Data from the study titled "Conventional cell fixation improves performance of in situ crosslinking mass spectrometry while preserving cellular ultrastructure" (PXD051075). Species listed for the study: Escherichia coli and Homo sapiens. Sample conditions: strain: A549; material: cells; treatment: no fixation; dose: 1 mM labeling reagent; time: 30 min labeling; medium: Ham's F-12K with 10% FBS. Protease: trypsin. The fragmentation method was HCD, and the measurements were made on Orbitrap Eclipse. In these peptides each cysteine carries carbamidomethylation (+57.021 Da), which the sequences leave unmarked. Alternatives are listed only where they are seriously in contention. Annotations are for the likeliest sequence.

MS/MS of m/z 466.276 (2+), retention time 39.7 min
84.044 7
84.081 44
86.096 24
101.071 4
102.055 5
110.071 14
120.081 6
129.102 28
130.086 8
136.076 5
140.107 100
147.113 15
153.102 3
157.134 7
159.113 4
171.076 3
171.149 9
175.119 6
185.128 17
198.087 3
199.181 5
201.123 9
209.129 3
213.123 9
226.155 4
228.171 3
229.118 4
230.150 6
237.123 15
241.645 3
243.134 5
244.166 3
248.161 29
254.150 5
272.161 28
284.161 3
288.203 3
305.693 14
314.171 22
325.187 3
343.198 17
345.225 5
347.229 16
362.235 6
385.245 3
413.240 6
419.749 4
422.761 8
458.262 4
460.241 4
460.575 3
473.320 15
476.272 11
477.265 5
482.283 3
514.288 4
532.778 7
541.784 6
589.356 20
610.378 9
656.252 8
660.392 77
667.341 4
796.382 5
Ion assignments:
84.044 → imm. E-18
84.081 → imm. K-17
86.096 → imm. L/I
102.055 → imm. E
129.102 → y1-18
130.086 → y1-17
147.113 → y1
230.150 → y2-18
244.166 → a2
248.161 → y2
254.150 → b2-18
272.161 → b2
284.161 → b5-18^2+
314.171 → int ALE
325.187 → b3-18
343.198 → b3
347.229 → y3
413.240 → int ALEV
422.761 → y7^2+
458.262 → y4-18
476.272 → y4
589.356 → y5
660.392 → y6
Sequence: SK[Propionyl]ALEVTK, probability 0.90
Calculated monoisotopic mass: 930.5386 Da; Intensity explained: 52%; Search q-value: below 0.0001; From protein: Aldo-keto reductase family 1 member C3 (AKR1C3, P42330); Location: 32-39; Order not fixed by the main ion series: none